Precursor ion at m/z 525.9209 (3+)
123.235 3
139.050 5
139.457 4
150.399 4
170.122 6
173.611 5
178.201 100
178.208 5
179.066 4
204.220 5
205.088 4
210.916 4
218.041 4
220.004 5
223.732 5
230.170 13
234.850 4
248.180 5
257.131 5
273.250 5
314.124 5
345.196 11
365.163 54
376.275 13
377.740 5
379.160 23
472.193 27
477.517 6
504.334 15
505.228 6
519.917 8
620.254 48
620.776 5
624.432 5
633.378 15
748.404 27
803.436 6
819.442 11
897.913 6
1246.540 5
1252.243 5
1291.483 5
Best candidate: [+229.1629]-DC[+57.0215]DHADEQK[+229.1629]
Estimated confidence: very strong, 99%
Could also be: none
Modified residues: a TMT 6/10/11-plex tag on the N-terminus, carbamidomethylation on C2 and a TMT 6/10/11-plex tag on K9 | Chemical formula: C58[13C]8H104N16[15N]2O24S | Error: +0.5 ppm | Bonds covered: 8 of 8
Ions assigned:
- 620.254: b3
- 472.193: b6^2+
- 748.404: y4
- 379.160: b4^2+
- 633.378: y3
- 504.334: y2
- 230.170: intact tag
- 376.275: y1
- 345.196: b1
- 819.442: y5
- 519.917: precursor-18^3+
- 505.228: b2

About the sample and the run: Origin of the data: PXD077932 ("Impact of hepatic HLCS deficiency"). The origin of the sample is Mus musculus. Sample conditions: run type: fraction series; material: liver; genotype: Hlcs floxed; time: 24 h fasted; tmt mix: eGFP-injected control and iCre-injected Hlcs liver knockout; fraction: 16. Cleaved with trypsin. Which instrument and fragmentation? Orbitrap Fusion Lumos and HCD.